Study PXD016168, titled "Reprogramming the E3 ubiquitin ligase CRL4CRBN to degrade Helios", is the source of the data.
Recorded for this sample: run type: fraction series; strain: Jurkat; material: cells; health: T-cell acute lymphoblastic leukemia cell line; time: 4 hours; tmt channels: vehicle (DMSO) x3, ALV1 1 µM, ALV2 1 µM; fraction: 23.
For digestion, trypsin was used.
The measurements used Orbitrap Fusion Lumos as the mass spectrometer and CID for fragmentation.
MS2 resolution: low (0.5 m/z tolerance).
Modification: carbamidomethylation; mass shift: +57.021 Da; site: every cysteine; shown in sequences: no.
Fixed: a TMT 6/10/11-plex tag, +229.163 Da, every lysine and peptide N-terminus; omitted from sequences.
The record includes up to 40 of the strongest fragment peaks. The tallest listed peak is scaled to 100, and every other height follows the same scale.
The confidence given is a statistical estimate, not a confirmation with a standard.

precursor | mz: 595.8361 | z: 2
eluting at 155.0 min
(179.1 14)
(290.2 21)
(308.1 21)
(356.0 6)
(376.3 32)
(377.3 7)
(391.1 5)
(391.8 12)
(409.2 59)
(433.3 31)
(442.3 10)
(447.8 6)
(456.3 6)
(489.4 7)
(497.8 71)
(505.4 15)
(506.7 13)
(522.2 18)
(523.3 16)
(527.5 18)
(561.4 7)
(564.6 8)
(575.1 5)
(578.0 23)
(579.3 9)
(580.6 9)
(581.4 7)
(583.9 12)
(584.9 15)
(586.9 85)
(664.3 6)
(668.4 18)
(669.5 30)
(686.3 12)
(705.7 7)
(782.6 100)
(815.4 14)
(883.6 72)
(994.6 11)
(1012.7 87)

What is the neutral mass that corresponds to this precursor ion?
Applying (m/z − 1.00728) × 2 yields 1189.658 Da.

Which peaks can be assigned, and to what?
179.1: y1
308.1: y2
409.2: y3
522.2: y4
664.3: y6
456.3: b2
527.5: b3
669.5: b5
782.6: b6
883.6: b7
1012.7: b8
290.2: y2-H2O
391.1: y3-H2O
994.6: b8-H2O
586.9: parent-H2O++

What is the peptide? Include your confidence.
ILAAALTEC
Confidence in the match: 99%
Competing matches: n/a

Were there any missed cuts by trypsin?
Missed sites: 0.

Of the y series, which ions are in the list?
y1, y2, y3, y4 and y6.

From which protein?
Ran GTPase-activating protein 1 (RANGAP1, P46060), residues 161 to 169.

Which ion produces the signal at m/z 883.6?
You are looking at b7 at m/z 883.6, which corresponds to the first 7 residues (ILAAALT), charge 1+.